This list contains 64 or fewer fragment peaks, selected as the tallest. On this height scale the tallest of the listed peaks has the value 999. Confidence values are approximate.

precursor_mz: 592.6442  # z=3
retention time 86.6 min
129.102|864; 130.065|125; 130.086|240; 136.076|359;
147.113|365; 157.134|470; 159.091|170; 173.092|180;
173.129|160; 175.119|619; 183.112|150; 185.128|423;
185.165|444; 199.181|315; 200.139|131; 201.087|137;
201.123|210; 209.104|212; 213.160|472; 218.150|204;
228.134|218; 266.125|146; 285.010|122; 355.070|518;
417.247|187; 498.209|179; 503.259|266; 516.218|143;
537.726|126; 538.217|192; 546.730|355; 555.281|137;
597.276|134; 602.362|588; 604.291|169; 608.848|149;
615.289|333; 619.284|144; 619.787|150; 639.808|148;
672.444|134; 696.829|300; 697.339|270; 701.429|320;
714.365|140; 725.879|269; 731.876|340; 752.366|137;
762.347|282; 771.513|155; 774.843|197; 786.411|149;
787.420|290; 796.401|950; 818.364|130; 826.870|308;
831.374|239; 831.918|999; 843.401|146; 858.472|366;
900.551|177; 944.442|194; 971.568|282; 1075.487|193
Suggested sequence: LAEMDRDLMVGKLER
Assignment confidence: 99%
Could also be: nothing close
Mods: none
Intensity explained: 32%
Cleavages seen: 10 of 14
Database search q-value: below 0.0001
Peak annotations: 175.119 (y(1) +R) | 417.247 (y(3) +LE) | 602.362 (y(5) +GK) | 701.429 (y(6) +V) | 608.848 (y(10)++) | 731.876 (y(12)++ +MD) | 796.401 (y(13)++ +E) | 831.918 (y(14)++ +A) | 185.128 (b(2) +LA) | 831.374 (b(7)) | 944.442 (b(8) +L) | 1075.487 (b(9) +M) | 157.134 (a(2))

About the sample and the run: Organisms in this study: Homo sapiens and Mus musculus. The proteins were cleaved with trypsin. The experiment used Q Exactive as its mass spectrometer.